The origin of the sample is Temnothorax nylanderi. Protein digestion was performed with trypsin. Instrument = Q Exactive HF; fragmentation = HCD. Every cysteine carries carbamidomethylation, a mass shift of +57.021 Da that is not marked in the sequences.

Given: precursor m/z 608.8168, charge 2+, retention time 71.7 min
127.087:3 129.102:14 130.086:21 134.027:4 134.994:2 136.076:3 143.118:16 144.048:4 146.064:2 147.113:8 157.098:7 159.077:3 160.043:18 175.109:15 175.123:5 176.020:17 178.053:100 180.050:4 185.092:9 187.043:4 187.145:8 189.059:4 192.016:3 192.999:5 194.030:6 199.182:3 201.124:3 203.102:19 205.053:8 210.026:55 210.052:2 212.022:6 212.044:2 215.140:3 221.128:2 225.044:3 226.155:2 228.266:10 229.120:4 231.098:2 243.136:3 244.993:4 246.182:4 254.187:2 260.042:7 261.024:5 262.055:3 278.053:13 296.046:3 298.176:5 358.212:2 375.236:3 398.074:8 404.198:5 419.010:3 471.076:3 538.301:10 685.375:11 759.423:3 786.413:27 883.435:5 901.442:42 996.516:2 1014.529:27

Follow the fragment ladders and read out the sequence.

The precursor has m/z 608.8168 and charge 2+, which gives a neutral mass of 1215.619 Da.

y series, read from the C-terminus, starting from water plus a proton (19.018):
y ion 375.236: +356.218 = an unread stretch
y ion 538.301: +163.065 = Y
y ion 685.375: +147.074 = F
y ion 786.413: +101.038 = T
y ion 901.442: +115.029 = D
y ion 1014.529: +113.087 = L/I
Interval from the last y ion to the full peptide (MH+): 202.10 = maybe A + M, or T + T; order not shown

Reading, N- to C-terminus: (202.10 Da)LDTFY(356.218 Da) (unresolved stretches are given as masses). I and L are not distinguished.

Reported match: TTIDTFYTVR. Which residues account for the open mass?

202.10: TT, 202.095 by calculation
356.218: TVR, 356.217 by calculation
Calculated mass 1215.614 Da; observed 1215.619 Da.

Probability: 0.99
Fragment assignments: 136.076 -> immonium Y, 175.109 -> a2+, 185.092 -> b2-H2O+, 203.102 -> b2+, 298.176 -> b3-H2O+, 358.212 -> y3-NH3+, 375.236 -> y3+, 538.301 -> y4+, 685.375 -> y5+, 786.413 -> y6+, 883.435 -> y7-H2O+, 901.442 -> y7+, 996.516 -> y8-H2O+, 1014.529 -> y8+